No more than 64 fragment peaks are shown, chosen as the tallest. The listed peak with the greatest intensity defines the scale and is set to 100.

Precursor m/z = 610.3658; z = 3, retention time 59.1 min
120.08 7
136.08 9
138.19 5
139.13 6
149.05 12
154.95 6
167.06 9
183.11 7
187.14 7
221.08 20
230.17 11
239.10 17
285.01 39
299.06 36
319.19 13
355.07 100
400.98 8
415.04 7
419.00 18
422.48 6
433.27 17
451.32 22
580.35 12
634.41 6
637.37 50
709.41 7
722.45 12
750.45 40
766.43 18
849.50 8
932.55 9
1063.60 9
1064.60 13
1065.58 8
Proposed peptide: [+304.2071]-QFGIVTIGEEK[+304.2071]
Posterior probability: 0.99
PTMs: a TMTpro tag on the N-terminus and a TMTpro tag on K11 | Monoisotopic mass: 1828.0591 Da | Precursor error: +9.0 ppm | Explained intensity: 35% | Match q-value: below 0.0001 | Source protein: Neuronal membrane glycoprotein M6-a (Gpm6a, P35802) | Protein's organism: Mus musculus | Observed mass: 1828.076 Da | Order not shown by the fragments: T6-I7
Fragment ions: 120.08 immonium F, 433.27 b1, 451.32 y1, 580.35 b2, 637.37 b3, 709.41 y3, 722.45 a4, 750.45 b4, 766.43 y4, 849.50 b5, 932.55 b6-H2O

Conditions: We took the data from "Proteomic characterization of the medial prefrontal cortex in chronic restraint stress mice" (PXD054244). Species: Mus musculus. Conditions of this sample: material: medial prefrontal cortex. Enzymatic digestion was performed using trypsin. Data were collected on Orbitrap Fusion Lumos.